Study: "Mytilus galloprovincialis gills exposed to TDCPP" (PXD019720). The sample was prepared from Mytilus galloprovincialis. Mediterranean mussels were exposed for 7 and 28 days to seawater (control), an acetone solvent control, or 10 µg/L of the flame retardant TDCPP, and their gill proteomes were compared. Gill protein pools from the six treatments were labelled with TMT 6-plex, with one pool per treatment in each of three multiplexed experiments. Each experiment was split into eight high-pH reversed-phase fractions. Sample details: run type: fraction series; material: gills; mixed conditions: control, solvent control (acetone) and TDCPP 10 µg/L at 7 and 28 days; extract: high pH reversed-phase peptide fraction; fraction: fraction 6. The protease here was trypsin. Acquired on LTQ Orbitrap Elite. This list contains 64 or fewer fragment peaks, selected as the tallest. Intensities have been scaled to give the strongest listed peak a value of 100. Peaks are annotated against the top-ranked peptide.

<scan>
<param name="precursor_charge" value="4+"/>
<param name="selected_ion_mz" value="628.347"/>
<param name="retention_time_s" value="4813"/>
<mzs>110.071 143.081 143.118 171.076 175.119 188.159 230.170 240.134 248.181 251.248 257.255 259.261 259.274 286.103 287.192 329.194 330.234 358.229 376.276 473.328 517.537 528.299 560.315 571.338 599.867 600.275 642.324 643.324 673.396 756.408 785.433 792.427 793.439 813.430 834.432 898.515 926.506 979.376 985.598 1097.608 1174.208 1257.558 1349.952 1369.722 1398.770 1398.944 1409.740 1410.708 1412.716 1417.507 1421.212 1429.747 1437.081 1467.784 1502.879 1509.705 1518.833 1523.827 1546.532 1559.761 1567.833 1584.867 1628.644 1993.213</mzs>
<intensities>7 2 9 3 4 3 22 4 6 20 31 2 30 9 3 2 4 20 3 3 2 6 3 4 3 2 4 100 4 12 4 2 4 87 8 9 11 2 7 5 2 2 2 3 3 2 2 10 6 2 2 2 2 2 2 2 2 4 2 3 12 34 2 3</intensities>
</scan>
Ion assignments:
mz,ion
175.12,y1 +R
985.60,y7
599.87,y9²⁺ +GR
1584.87,y13
287.19,b1 +[TMT6plex]-G
358.23,b2 +A
528.30,b4 +P[Oxidation]G
643.32,b5 +D
756.41,b6 +L
813.43,b7 +G
926.51,b8 +L
1567.83,y13-NH3
330.23,a2
785.43,a7
898.52,a8
143.08,internal P[Oxidation]G-CO
171.08,internal P[Oxidation]G
286.10,internal P[Oxidation]GD
600.28,internal P[Oxidation]GTDGR
230.17,tag ion
Putative IDs: {"[TMT6plex]-GAP[Oxidation]GDLGLP[Oxidation]GTDGRP[Oxidation]GIK[TMT6plex]GP[Oxidation]R": "likely"}
Neutral mass: 2509.359 Da